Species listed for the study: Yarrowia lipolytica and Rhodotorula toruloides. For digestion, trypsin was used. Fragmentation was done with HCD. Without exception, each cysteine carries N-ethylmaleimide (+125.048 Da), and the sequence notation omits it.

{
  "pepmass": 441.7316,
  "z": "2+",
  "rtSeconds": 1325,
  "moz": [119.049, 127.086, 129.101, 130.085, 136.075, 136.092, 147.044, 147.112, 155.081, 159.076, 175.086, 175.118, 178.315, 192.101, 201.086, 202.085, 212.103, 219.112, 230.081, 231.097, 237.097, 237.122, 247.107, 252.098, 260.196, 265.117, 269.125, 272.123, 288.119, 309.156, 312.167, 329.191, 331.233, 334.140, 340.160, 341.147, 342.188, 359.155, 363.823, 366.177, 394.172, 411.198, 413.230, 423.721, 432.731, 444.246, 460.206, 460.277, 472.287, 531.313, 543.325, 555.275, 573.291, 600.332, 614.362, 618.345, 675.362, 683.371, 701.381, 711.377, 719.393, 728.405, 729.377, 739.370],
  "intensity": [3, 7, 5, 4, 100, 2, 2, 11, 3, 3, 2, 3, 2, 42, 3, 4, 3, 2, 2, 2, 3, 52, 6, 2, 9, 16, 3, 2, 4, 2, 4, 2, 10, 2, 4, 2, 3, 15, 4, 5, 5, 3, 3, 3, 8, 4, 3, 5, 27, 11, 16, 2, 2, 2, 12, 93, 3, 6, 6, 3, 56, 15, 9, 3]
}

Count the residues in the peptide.
8 amino acid residues.

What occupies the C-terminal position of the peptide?
Lysine, K.

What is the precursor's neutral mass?
Take the m/z, subtract 1.00728, multiply what remains by 2, and you get 881.449 Da.

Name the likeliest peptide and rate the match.
1. YTSAEALK [very strong]

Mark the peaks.
* 129.101 = y1-H2O
* 130.085 = y1-NH3
* 136.075 = imm. Y
* 147.112 = y1
* 159.076 = internal SA
* 201.086 = internal AE
* 237.122 = a2
* 247.107 = b2-H2O
* 260.196 = y2
* 265.117 = b2
* 272.123 = internal AEA
* 288.119 = internal SAE
* 331.233 = y3
* 334.140 = b3-H2O
* 359.155 = internal SAEA
* 432.731 = prec-H2O(2+)
* 460.277 = y4
* 531.313 = y5
* 600.332 = y6-H2O
* 618.345 = y6
* 701.381 = y7-H2O
* 719.393 = y7
Probably co-isolated: GPNAAPLSR, charge 2, m/z 441.74; its peaks: b2 155.081, y1 175.118, b3 269.125, b4 340.160, b5 411.198, y4 472.287, y5 543.325, y6 614.362, y7 728.405